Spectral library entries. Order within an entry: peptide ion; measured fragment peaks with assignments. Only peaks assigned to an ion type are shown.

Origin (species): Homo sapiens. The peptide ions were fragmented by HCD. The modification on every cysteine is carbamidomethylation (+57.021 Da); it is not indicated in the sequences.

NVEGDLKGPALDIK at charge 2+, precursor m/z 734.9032
129.102:40 (y1-18)
130.086:17 (y1-17)
141.102:7 (internal-PA-28)
147.113:28 (y1)
169.097:10 (internal-PA)
186.124:100 (a2)
214.119:38 (b2)
226.118:5 (internal-GPA)
242.186:7 (y2-18)
260.197:34 (y2)
302.098:6 (internal-EGD)
326.134:5 (b3-17)
343.161:9 (b3)
375.224:6 (y3)
488.307:5 (y4)
515.210:7 (b5)
656.398:9 (y6)
695.411:11 (y7-18)
713.419:31 (y7)
813.407:5 (b8)
841.512:9 (y8)
954.598:10 (y9)
1126.643:13 (y11)
1209.606:11 (b12)
1255.690:22 (y12)
How sure: 99%

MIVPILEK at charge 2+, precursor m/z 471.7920
129.103:8 (y1-18)
130.087:5 (y1-17)
147.114:10 (y1)
183.150:9 (internal-PI-28)
185.166:8 (internal-IV-28)
197.130:4 (internal-VP)
211.145:13 (internal-PI)
213.161:3 (internal-IV)
217.138:100 (a2)
245.133:41 (b2)
258.146:6 (y2-18)
276.157:7 (y2)
300.194:6 (y5^2)
310.215:5 (internal-IVP)
324.230:10 (internal-PIL)
344.203:3 (b3)
389.242:21 (y3)
423.298:5 (internal-IVPI)
453.273:11 (internal-PILE)
502.326:5 (y4)
599.380:62 (y5)
698.448:53 (y6)
811.533:10 (y7)
How sure: 99%